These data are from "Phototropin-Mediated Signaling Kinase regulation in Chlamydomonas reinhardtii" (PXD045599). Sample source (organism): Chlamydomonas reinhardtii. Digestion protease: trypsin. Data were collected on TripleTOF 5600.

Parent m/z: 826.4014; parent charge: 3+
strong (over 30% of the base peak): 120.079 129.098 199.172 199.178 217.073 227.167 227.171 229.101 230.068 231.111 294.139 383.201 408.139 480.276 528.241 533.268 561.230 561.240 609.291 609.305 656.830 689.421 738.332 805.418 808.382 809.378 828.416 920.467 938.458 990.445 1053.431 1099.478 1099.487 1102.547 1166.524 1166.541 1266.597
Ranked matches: {"IIGFDEYM(+15.99)NLVLDEAEEVSM(+15.99)K": 0.90}
Molecular formula: C108H169N23O39S2
Error: +17.5 ppm
Explained intensity: 24%
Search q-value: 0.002
Taxon: Chlamydomonas reinhardtii
Measured neutral mass: 2476.182 Da
Order taken from the database: I1-N9, L10-V11, D13-E14, E17-K21
Assigned peaks: 120.079: imm. F | 199.178: a2 | 408.139: internal-DEY | 609.291: y5 | 738.332: y6 | 809.378: y7 | 1053.431: y9 | 1099.478: b9 | 1166.524: y10